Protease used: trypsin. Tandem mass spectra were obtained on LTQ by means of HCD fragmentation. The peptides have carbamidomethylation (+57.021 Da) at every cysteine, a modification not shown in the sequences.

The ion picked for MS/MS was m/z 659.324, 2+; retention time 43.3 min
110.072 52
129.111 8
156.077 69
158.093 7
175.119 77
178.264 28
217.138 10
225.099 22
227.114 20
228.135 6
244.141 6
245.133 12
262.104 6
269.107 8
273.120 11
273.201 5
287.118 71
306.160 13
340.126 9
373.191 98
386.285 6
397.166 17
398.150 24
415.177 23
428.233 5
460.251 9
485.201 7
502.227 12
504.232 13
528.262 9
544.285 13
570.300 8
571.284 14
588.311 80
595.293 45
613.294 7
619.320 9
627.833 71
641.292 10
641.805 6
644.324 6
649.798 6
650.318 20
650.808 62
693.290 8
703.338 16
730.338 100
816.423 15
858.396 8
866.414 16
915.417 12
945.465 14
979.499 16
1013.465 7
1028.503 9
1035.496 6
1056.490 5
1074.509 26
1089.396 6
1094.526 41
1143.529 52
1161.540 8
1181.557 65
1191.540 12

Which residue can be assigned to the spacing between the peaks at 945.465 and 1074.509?
A residue mass of 129.043, that of glutamate (E), matches the observed gap of 129.044.

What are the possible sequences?
SREELDQGLDR
Assignment confidence: near certain, 99%

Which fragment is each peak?
y1 at 175.119 | y4 at 460.251 | y5 at 588.311 | y6 at 703.338 | y7 at 816.423 | y8 at 945.465 | y9 at 1074.509 | b2 at 244.141 | b4 at 502.227 | b6 at 730.338 | b7 at 858.396 | b8 at 915.417 | b9 at 1028.503 | b10 at 1143.529 | y1-NH3 at 158.093 | y2-NH3 at 273.120 | y5-H2O at 570.300 | y5-NH3 at 571.284 | y9-H2O at 1056.490 | b2-NH3 at 227.114 | b4-NH3 at 485.201 | parent-H2O++ at 650.318 | parent-NH3++ at 650.808

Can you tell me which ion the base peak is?
The ion observed at m/z 730.338 is b6. It represents the first 6 residues (SREELD), charge 1+.

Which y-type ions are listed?
y1, y4, y5, y6, y7, y8 and y9.

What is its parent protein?
L-serine dehydratase (sda, Q2K841), residues 213 to 223.

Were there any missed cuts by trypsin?
1 (after R2).